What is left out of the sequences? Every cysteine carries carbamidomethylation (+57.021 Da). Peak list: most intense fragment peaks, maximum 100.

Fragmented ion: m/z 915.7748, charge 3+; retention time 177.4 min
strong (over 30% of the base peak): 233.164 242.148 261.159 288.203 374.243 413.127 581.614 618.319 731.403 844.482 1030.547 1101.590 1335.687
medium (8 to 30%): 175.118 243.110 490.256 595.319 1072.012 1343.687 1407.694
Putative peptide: LQMEAGLCEEQLNQADALLQSDIR (strong, 90%)
Calculated monoisotopic mass: 2744.3109 Da
Precursor mass error: -3.0 ppm
Matched intensity: 56%
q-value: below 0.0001
From protein: Plectin (Plec, Q9QXS1)
Protein positions: 549-572
Peak labels:
  175.118 y1
  242.148 b2
  243.110 internal NQ
  288.203 y2
  490.256 y4
  618.319 y5
  731.403 y6
  844.482 y7
  1030.547 y9
  1101.590 y10
  1343.687 y12

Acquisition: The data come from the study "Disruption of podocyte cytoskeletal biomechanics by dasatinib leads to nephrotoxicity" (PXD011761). The sample analysed here came from Mus musculus. Sample details: strain: conditionally immortalized mouse podocyte line; material: differentiated podocytes (cultured cells); treatment: dasatinib; dose: 2 µM; time: 1 h treatment; extract: phosphotyrosine immunoprecipitation, in-gel trypsin digest. The protease here was trypsin. Data were collected on Q Exactive.